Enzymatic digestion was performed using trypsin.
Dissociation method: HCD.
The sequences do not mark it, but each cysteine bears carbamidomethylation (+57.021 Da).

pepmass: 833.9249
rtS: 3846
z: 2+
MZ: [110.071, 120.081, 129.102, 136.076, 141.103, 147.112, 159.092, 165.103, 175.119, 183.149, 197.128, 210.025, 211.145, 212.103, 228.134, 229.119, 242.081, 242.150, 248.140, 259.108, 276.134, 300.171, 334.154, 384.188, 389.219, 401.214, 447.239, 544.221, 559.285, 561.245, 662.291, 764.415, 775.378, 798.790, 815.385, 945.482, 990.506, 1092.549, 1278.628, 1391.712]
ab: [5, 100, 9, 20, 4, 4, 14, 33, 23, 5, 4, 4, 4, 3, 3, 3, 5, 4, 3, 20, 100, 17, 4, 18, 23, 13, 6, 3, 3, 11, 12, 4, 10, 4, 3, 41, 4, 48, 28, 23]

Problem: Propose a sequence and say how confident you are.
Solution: FQLWFLGLTCPER
Certainty: secure, 99%
Close rivals: none close

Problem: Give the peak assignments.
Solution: F immonium = 120.081; W immonium = 159.092; y1 = 175.119; internal QL = 242.150; a2 = 248.140; b2-NH3 = 259.108; b2 = 276.134; internal LW = 300.171; internal WF = 334.154; y3-NH3 = 384.188; b3 = 389.219; y3 = 401.214; internal LWF = 447.239; y4-NH3 = 544.221; y4 = 561.245; y5 = 662.291; y6 = 775.378; y8 = 945.482; y9 = 1092.549; y10 = 1278.628; y11 = 1391.712